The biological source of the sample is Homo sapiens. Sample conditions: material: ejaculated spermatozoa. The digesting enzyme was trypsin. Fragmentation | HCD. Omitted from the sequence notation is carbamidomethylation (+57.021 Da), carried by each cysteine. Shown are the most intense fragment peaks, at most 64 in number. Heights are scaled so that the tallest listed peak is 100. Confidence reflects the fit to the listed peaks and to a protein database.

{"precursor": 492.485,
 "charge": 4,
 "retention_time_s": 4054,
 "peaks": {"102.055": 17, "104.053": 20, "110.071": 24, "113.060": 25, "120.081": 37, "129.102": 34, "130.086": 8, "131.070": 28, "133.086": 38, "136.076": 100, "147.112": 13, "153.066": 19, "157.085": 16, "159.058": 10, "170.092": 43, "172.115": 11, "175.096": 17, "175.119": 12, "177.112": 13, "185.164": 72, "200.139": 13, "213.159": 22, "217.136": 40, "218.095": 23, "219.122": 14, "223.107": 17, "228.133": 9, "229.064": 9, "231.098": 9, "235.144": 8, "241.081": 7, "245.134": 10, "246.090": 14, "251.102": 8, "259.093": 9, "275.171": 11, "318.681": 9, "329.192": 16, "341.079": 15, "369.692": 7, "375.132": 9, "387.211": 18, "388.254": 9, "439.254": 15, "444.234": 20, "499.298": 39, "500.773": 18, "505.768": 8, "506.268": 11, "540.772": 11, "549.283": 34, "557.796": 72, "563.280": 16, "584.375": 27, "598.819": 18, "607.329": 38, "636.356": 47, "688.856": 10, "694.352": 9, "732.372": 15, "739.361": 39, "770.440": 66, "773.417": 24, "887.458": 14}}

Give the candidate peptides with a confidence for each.
NMEESYVNLNHHGLGPR (0.99)

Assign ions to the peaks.
175.119	y1
329.192	y3
499.298	y5
636.356	y6
318.681	y6++
773.417	y7
387.211	y7++
887.458	y8
444.234	y8++
500.773	y9++
557.796	y10++
607.329	y11++
688.856	y12++
732.372	y13++
246.090	b2
375.132	b3
549.283	y10-NH3++
598.819	y11-NH3++
229.064	b2-NH3
218.095	a2
200.139	internal NL-CO
223.107	internal SY-CO
228.133	internal NL
231.098	internal EE-CO
241.081	internal EE-H2O
251.102	internal SY
259.093	internal EE
102.055	imm(E)
104.053	imm(M)
110.071	imm(H)
136.076	imm(Y)

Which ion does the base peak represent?
Peak m/z 136.076 -> imm(Y): the immonium ion of tyrosine.

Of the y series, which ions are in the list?
y1, y3, y5, y6, y7, y8, y9, y10, y11, y12 and y13.

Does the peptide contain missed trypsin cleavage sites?
Missed cleavages: none.

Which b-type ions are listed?
b2 and b3.